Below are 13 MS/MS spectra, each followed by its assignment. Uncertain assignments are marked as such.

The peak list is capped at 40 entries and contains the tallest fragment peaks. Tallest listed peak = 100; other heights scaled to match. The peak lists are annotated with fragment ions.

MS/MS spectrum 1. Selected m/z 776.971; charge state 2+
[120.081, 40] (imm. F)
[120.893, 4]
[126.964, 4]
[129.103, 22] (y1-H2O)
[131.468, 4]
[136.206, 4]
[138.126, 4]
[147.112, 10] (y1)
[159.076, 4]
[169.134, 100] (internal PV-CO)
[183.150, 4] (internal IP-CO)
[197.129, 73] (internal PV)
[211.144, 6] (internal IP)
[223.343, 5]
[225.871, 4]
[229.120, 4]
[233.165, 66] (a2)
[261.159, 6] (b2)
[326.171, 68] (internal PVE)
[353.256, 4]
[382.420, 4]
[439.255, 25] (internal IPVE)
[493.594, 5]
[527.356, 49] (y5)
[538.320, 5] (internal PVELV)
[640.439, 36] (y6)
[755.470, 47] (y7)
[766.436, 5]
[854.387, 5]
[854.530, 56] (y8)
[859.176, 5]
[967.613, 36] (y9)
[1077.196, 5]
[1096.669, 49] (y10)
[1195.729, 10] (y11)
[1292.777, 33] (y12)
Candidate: FIPVELVDLPGLIK
Certainty: almost certain
PTMs: none
Intensity explained: 91%
Cleavages seen: 9 of 13
From protein: Putative GTP binding protein (NVIE_006170, A0A060HHK9)
Location: 71-84

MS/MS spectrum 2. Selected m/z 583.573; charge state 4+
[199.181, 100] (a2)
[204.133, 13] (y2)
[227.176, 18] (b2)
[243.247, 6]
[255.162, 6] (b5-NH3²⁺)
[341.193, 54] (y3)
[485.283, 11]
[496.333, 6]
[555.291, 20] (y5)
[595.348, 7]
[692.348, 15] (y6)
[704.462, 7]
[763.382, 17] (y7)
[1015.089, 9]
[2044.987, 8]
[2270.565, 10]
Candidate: IIGNKDQIRNFGVIAHVDHGK
Certainty: highly likely
PTMs: none
Intensity explained: 79%
Cleavages seen: 6 of 20
From protein: Elongation factor 2 (fusA, A0A060HQK7)
Location: 44-64

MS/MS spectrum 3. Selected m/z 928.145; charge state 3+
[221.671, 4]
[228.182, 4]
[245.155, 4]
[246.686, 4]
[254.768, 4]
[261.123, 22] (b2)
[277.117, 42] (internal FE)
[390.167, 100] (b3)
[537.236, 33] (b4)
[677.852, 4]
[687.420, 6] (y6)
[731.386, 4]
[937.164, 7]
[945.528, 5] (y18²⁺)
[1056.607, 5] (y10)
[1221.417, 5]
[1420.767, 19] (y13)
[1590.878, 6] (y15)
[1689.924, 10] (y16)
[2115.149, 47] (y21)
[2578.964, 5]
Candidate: (+42.01)-AFEFMPGATVVGISYNNGVVLAAEKR
Certainty: highly likely
PTMs: acetylation on the N-terminus
Intensity explained: 87%
Cleavages seen: 10 of 25
From protein: Proteasome subunit beta (psmB1, A0A060HGL0)
Location: 2-27

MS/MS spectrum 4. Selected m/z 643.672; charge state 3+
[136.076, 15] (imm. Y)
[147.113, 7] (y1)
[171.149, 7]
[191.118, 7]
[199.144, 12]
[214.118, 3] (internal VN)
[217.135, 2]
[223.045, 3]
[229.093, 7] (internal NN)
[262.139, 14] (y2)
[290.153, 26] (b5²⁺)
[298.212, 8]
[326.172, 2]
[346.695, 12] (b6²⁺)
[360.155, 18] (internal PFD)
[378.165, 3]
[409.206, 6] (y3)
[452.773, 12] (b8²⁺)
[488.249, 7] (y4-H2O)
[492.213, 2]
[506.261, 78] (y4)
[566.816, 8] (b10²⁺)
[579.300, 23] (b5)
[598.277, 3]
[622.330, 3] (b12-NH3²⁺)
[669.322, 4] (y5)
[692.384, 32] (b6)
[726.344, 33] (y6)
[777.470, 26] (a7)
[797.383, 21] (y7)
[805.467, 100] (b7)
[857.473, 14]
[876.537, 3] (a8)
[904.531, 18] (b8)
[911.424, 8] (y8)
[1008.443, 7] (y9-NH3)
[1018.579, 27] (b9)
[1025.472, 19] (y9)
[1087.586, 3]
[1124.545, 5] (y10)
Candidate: HGRIDILVNNAGYPFDK
Certainty: almost certain
PTMs: none
Intensity explained: 89%
Cleavages seen: 12 of 16
From protein: 3-oxoacyl-(Acyl-carrier-protein) reductase (fabG1, A0A060HN26)
Location: 85-101

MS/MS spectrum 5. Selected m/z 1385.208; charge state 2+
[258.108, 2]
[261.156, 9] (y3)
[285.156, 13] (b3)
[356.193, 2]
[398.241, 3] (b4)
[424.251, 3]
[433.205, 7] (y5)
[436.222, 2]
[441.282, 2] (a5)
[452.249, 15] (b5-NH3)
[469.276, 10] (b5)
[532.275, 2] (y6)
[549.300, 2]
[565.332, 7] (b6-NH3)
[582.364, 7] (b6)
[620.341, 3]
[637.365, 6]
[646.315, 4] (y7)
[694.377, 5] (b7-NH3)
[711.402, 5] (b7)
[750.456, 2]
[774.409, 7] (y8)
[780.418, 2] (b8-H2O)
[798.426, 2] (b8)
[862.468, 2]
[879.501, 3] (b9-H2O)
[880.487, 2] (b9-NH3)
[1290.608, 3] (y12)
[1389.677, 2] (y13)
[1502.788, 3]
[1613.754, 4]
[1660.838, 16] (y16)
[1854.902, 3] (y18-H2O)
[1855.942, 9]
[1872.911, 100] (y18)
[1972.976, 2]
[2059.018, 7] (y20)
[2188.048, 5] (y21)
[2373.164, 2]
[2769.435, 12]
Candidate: GNILALESVPDGTLVC(+57.02)NIEKNVGDGGK
Certainty: almost certain
PTMs: carbamidomethylation on C16
Intensity explained: 81%
Cleavages seen: 15 of 26
From protein: Large ribosomal subunit protein uL2 (rpl2p, A0A060HNR3)
Location: 92-118

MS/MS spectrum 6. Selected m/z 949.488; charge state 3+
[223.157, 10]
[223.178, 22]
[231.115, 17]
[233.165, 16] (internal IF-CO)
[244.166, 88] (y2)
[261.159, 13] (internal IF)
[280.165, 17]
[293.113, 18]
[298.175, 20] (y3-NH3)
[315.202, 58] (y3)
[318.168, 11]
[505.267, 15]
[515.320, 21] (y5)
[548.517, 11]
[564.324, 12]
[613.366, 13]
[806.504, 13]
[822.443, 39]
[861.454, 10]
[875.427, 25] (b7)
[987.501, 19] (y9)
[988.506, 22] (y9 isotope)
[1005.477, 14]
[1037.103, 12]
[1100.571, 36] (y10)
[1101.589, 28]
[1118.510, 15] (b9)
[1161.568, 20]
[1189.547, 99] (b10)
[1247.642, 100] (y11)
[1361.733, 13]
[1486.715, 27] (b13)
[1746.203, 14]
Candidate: EIFREAEENAPSIIFIDEIDSIAPK
Certainty: highly likely
PTMs: none
Intensity explained: 64%
Cleavages seen: 10 of 24
From protein: AAA family ATPase, CDC48 subfamily (cdc48-5, A0A060HSK4)
Location: 270-294

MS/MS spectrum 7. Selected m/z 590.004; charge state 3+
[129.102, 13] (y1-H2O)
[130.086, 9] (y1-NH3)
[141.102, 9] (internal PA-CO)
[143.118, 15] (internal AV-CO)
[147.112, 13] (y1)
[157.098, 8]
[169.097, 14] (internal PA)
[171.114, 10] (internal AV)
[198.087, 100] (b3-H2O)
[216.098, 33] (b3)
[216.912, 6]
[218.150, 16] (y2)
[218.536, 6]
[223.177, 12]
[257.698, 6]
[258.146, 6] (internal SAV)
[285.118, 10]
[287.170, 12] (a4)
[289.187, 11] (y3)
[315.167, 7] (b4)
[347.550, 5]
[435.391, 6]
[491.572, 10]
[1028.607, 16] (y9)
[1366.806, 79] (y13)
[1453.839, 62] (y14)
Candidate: GSAVSPAGLDLERLLAAK
Certainty: highly likely
PTMs: none
Intensity explained: 86%
Cleavages seen: 7 of 17
From protein: Homoserine dehydrogenase (hom, A0A060HGK4)
Location: 44-61

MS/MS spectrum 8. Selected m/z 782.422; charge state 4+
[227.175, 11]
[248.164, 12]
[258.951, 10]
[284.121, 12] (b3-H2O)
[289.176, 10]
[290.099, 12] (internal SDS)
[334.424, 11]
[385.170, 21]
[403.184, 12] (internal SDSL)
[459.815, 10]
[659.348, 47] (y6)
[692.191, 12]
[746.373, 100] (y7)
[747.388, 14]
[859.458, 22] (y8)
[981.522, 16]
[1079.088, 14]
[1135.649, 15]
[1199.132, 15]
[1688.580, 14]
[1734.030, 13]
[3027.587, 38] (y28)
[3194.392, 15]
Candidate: VSDSLVEELGLKNVLDRDLATLSGGELQR
Certainty: about even

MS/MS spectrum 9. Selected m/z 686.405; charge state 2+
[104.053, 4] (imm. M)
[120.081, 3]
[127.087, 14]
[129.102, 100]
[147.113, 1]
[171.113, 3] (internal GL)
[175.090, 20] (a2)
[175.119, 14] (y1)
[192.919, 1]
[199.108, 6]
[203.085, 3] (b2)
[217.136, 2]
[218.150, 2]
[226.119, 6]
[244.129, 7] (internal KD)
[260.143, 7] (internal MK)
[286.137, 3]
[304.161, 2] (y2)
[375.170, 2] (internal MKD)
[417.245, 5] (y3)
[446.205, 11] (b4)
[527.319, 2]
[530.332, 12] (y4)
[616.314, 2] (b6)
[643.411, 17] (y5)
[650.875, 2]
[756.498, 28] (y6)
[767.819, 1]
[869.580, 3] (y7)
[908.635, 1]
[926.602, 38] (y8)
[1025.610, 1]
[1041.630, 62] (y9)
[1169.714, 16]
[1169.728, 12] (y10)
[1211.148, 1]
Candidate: AMKDGLLLLIER
Certainty: almost certain
PTMs: none
Intensity explained: 61%
Cleavages seen: 10 of 11
From protein: Uncharacterized protein (NVIE_027940, A0A060HUF9)
Location: 145-156

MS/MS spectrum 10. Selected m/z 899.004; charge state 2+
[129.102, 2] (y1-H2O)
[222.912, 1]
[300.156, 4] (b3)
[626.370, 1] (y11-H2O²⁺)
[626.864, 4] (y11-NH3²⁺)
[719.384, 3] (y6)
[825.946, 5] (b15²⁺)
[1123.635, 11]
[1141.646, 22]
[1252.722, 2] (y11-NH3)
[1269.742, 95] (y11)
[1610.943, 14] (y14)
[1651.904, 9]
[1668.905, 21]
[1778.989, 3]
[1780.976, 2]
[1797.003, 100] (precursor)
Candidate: ADIIDPALLRPGRFDK
Certainty: highly likely
PTMs: none
Intensity explained: 77%
Cleavages seen: 5 of 15
From protein: AAA family ATPase, CDC48 subfamily protein (cdc48-6, A0A060HU21)
Location: 597-612

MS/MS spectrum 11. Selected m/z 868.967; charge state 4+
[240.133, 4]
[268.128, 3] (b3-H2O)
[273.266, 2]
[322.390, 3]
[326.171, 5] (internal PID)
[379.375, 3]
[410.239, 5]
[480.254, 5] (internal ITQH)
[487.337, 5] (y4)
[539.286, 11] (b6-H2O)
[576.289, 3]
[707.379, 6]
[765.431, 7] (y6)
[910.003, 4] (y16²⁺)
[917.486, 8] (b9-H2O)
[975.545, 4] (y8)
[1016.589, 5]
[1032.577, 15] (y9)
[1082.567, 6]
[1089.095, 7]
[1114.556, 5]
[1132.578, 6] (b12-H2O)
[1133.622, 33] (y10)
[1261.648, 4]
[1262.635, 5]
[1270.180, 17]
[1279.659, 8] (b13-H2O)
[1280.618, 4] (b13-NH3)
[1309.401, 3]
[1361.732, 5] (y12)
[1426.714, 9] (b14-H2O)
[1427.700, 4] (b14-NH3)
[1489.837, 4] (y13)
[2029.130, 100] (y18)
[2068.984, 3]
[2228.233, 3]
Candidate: EVGGITQHIGASFFPIDTIKEVTGPLYDRLAK
Certainty: highly likely
PTMs: none
Intensity explained: 74%
Cleavages seen: 9 of 31
From protein: Probable translation initiation factor IF-2 (aIF-2, A0A060HQ01)
Location: 34-65

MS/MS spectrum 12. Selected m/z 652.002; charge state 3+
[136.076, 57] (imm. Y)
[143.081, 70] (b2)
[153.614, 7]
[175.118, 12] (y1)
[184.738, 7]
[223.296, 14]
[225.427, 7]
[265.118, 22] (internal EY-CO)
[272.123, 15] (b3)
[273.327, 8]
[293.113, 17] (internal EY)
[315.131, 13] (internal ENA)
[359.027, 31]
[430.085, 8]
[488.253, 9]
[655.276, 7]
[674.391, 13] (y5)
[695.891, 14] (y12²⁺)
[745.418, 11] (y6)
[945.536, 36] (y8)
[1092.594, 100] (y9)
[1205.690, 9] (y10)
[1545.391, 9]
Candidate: AAEYENAIFSLAKELER
Certainty: almost certain
PTMs: none
Intensity explained: 79%
Cleavages seen: 9 of 16
From protein: A-type ATP synthase subunit D (atpD, A0A060HTX6)
Location: 145-161

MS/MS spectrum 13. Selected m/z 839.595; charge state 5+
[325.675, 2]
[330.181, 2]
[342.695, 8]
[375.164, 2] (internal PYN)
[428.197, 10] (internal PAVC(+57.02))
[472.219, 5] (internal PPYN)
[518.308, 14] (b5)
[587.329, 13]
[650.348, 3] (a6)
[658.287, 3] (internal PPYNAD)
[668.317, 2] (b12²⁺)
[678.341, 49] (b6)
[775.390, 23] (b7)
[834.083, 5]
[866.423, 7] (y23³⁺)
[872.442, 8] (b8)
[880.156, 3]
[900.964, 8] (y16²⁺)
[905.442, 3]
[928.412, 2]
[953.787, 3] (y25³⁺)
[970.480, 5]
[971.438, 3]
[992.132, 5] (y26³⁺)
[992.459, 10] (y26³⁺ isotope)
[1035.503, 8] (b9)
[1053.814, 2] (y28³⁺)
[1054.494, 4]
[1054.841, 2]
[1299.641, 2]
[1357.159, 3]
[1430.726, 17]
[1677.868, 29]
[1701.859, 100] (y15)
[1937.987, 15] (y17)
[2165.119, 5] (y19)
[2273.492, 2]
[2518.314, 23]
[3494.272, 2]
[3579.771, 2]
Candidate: LHPAVC(+57.02)PPYNADFDGDEMNLHVPQSEEARAEATLLMR
Certainty: highly likely
PTMs: carbamidomethylation on C6
Intensity explained: 69%
Cleavages seen: 12 of 36
From protein: Multifunctional fusion protein (rpoA, A0A060HJ87)
Location: 501-537

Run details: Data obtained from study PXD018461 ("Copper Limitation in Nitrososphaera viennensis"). organism=Nitrososphaera viennensis EN76. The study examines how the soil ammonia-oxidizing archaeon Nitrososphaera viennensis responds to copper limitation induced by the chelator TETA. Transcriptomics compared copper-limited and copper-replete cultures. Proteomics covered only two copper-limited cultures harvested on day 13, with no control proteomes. Proteins were proteolysed with trypsin. Instrument used: Q Exactive Plus. The peak lists were processed by MaxQuant, which moves fragments of known charge to their 1+ m/z.